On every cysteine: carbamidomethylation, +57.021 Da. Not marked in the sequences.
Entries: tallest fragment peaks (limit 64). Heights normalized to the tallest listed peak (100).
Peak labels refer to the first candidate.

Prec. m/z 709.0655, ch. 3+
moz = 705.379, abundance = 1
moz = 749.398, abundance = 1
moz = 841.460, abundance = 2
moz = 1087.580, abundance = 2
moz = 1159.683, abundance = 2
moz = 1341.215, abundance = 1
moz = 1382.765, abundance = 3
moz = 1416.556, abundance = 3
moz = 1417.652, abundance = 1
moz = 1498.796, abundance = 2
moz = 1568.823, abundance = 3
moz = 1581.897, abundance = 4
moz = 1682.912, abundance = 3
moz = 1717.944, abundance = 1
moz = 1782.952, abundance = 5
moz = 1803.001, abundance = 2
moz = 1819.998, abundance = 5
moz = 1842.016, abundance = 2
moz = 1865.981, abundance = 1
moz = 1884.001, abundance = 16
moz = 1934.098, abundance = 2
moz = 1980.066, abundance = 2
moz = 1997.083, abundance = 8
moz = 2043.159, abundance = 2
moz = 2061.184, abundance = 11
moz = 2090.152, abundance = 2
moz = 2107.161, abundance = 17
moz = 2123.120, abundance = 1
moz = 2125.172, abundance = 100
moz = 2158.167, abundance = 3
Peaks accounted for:
y11	1382.765
y12^2 +D	749.398
y13 +A	1568.823
y14^2 +L	841.460
y15 +T	1782.952
y16 +T	1884.001
y17 +L	1997.083
b10	1159.683
b14	1581.897
b16 +LM[Oxidation]	1842.016
y16-CH4SO	1819.998
y16-H2O	1865.981
y17-NH3	1980.066
precursor	2125.172
Interpretation: KLTTLADLFRPPIDLM[Oxidation]HK
Reliability: 99%
Molecular formula: C97H161N25O26S; Theoretical neutral mass: 2124.1765 Da; Share of listed intensity explained: 74%; Bond coverage: 10 of 17; Source protein: UBX domain-containing protein 7 (Ubxn7, Q6P5G6); Location: 112-129; Taxon: Mus musculus; Observed mass: 2124.175 Da; Residues the ladder does not order: L8-R10, P11-D14, L15-M16, H17-K18

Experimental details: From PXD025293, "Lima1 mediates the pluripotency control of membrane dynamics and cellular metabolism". The sample was prepared from Mus musculus. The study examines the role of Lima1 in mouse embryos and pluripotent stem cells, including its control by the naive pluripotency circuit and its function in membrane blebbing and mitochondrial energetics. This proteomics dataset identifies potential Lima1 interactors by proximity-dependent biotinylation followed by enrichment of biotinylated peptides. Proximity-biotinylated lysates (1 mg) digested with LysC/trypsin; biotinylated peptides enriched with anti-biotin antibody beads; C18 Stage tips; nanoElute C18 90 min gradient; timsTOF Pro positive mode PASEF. Protein digestion was performed with trypsin. Mass spectrometer used: timsTOF Pro. Fragment m/z values are singly charged equivalents where a charge could be assigned, and as recorded otherwise.